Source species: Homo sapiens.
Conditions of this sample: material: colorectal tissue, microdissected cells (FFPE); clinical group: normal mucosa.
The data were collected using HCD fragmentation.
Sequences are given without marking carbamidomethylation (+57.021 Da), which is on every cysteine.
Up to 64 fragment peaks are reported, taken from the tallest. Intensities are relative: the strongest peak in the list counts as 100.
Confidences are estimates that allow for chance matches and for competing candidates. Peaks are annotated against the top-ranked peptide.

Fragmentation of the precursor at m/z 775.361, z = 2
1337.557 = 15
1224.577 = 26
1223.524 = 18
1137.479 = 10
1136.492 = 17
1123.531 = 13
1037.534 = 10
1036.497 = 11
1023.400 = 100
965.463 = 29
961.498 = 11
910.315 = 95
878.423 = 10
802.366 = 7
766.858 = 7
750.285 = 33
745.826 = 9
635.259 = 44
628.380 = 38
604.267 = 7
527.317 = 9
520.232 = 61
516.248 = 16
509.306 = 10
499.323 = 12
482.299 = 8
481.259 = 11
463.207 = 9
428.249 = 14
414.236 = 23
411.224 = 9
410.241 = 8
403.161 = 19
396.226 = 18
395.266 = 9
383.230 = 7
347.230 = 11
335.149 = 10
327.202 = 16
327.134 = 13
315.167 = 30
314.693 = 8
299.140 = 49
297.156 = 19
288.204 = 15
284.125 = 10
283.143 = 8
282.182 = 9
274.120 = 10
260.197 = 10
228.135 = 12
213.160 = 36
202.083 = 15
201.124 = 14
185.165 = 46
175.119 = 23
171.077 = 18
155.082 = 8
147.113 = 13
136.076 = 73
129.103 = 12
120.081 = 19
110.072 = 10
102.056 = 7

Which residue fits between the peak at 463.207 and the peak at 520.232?
The gap amounts to 57.025; the matching residue is glycine (G) at residue mass 57.021.

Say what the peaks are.
175.119 y1 +R; 335.149 y2 +C; 463.207 y3 +Q; 520.232 y4 +G; 635.259 y5 +N(+0.98); 750.285 y6 +D; 910.315 y7 +C; 1023.400 y8 +L; 1136.492 y9 +L; 1223.524 y10 +S; 1337.557 y11 +N; 213.160 b2 +VL; 327.202 b3 +N; 414.236 b4 +S; 527.317 b5 +L; 396.226 b4-18; 509.306 b5-18; 185.165 a2; 499.323 a5; 201.124 internal-SL; 202.083 internal-NS; 228.135 internal-LN; 297.156 internal-LNS-18; 315.167 internal-LNS; 428.249 internal-LNSL

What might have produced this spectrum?
1. VLNSLLCDN(+0.98)GQCR (confidence 99%)

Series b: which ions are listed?
b2, b3, b4 and b5.

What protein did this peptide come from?
Fibrillin-1 (FBN1, P35555), residues 770 to 782.